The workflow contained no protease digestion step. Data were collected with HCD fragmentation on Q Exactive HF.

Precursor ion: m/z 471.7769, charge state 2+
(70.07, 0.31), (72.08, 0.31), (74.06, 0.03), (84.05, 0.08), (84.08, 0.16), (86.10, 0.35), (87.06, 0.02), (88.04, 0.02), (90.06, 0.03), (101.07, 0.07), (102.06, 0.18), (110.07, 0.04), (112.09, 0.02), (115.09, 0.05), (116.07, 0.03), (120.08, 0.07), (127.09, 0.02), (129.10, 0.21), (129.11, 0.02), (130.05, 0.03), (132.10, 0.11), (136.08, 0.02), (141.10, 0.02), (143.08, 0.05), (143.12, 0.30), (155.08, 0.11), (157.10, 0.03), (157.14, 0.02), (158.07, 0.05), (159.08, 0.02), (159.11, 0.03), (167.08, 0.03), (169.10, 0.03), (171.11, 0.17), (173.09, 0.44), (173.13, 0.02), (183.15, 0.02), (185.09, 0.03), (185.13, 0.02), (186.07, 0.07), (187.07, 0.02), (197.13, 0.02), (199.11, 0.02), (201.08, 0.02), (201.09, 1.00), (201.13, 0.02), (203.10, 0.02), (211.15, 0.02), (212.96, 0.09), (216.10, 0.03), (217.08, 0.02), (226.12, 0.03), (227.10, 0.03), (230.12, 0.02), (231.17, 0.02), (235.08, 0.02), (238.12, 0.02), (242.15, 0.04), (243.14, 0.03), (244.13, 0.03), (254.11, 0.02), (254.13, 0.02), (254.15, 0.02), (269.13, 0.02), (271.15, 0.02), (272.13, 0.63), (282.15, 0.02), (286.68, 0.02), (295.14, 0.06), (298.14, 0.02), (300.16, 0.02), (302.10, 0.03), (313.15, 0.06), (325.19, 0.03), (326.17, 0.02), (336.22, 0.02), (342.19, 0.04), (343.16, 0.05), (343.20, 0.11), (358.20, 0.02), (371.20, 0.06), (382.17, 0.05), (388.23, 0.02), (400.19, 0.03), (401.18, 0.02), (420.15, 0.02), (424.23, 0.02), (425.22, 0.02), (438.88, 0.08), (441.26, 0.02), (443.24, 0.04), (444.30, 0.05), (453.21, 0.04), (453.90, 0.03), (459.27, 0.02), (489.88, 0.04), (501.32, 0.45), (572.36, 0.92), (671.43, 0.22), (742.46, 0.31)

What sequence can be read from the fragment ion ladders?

The neutral mass is 941.539 Da for the 2+ precursor at m/z 471.7769.

The y-ion series, read from the C-terminus, with a start of 19.018 (water plus a proton):
y1 132.10: +113.08 = L/I
y2 231.17: +99.07 = V
y4 444.30: +213.13 = possibly G + R, or N + V
y5 501.32: +57.02 = G
y6 572.36: +71.04 = A
y7 671.43: +99.07 = V
y8 742.46: +71.03 = A
MH+ minus the last y ion: 200.09 = possibly A + E

From a start of one proton (1.007), the b ions read from the N-terminal end:
b2 201.09: +200.08 = possibly A + E
b3 272.13: +71.04 = A
b4 371.20: +99.07 = V

Together the steps give [gap 200.08]AVAG[gap 213.13]VL, with each open stretch written as its mass. L stands for leucine or isoleucine, which have the same mass.

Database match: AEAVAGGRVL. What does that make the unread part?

Gap 200.08 -> AE (200.080)
Gap 213.13 -> GR (213.123)
Whole peptide: calculated 941.529 Da, measured 941.539.

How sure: 99%
Fragment ions: {"132.10": "y1 +L", "231.17": "y2 +V", "444.30": "y4 +GR", "501.32": "y5 +G", "572.36": "y6 +A", "286.68": "y6^2", "671.43": "y7 +V", "336.22": "y7^2", "742.46": "y8 +A", "201.09": "b2 +AE", "272.13": "b3 +A", "371.20": "b4 +V", "254.11": "b3-18", "173.09": "a2", "244.13": "a3", "343.20": "a4", "143.12": "int. AV-28", "171.11": "int. AV", "242.15": "int. AVA", "271.15": "int. GGR", "282.15": "int. EAV-18", "300.16": "int. EAV", "342.19": "int. AGGR", "72.08": "imm(V)", "84.05": "imm(E-18)", "86.10": "imm(L/I)", "102.06": "imm(E)", "112.09": "imm(R-17)"}